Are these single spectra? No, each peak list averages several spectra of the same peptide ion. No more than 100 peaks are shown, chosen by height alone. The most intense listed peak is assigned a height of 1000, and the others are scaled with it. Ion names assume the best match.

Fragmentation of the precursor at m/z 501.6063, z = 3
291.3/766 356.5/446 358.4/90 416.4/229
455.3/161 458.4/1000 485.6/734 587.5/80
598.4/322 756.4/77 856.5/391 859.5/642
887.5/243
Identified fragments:
| m/z | ion |
|---|---|
| 458.4 | y8++ |
| 887.5 | b7 |
| 598.4 | y5-H2O |
| 756.4 | b6-H2O |
Putative peptide: (itraq4)-QSVEADIN(deam)GLRR
ID confidence: low

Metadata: Taxon: Arabidopsis thaliana. Method used for fragmentation: CID. Low-resolution MS/MS; allow 0.5 m/z on fragment masses.